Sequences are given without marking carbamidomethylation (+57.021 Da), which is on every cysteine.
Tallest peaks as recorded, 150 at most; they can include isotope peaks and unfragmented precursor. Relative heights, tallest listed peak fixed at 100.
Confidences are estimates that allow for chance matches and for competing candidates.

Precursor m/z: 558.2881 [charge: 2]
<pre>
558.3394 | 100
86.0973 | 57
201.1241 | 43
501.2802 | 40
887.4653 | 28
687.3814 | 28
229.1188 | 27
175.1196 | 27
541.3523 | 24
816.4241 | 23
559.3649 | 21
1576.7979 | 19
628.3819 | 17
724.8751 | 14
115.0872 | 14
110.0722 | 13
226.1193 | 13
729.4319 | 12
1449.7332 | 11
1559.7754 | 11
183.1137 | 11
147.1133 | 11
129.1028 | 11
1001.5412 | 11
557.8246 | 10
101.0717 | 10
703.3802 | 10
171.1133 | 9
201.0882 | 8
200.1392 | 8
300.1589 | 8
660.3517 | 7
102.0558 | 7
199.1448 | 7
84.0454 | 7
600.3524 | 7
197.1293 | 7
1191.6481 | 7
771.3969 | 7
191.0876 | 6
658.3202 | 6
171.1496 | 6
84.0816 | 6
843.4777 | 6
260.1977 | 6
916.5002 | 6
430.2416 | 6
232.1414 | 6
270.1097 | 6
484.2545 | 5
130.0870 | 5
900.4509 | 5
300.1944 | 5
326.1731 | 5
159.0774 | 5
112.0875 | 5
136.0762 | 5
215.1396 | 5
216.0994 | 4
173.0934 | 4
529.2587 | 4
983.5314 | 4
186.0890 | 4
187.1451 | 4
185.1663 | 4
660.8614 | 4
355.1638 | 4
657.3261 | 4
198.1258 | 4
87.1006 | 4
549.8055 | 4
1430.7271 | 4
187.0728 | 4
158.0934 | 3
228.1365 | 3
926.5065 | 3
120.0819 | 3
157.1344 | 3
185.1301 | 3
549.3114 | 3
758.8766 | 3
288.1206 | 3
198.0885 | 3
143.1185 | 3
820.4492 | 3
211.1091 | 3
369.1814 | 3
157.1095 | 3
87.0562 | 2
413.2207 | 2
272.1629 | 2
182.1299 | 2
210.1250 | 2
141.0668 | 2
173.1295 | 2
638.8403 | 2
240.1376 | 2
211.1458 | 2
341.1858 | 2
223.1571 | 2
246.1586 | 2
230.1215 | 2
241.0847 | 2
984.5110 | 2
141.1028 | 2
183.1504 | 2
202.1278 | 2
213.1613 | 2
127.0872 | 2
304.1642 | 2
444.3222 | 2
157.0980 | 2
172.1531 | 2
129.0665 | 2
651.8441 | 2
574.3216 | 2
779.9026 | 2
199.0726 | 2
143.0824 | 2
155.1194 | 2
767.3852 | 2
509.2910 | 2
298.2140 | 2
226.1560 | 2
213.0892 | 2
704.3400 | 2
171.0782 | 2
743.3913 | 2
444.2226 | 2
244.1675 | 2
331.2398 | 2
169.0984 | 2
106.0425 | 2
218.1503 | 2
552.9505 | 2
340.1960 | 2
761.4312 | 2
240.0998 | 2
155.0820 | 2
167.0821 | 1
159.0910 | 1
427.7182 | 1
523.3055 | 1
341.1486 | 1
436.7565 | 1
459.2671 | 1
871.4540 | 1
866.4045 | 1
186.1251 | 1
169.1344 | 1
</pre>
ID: DLAESVPQTR
P(correct): 99%
PTMs: none
Monoisotopic mass: 1114.5619 Da
Precursor mass error: -0.2 ppm
Intensity explained: 34%
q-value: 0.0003
Source protein: Roadblock/LC7 domain protein (SRIMR7_26635, A0ABY3Z5Z1)
Protein positions: 14-23
Organism: Streptomyces rimosus
Neutral mass: 1114.562 Da
Order not fixed by the main ion series: D1-L2, P7-T9
Fragment ions: 86.10 imm. L/I, 201.12 a2, 501.28 y4, 887.47 y8, 687.38 y6, 229.12 b2, 175.12 y1, 816.42 y7, 101.07 imm. Q, 300.16 b3, 102.06 imm. E, 84.05 imm. E-H2O, 600.35 y5, 270.11 int. AES-H2O, 484.25 y4-NH3, 112.09 imm. R-NH3, 87.10 imm. L/I 13C, 158.09 y1-NH3, 288.12 int. AES, 211.11 b2-H2O, 157.11 y1-H2O, 272.16 a3, 230.12 b2 13C, 202.13 a2 13C

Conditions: Organism(s): Streptomyces rimosus subsp. rimosus. Recorded for this sample: material: cells. Protein cleavage by trypsin. The instrument was Q Exactive HF. Fragments with a clear isotope pattern were recalculated as singly charged ions.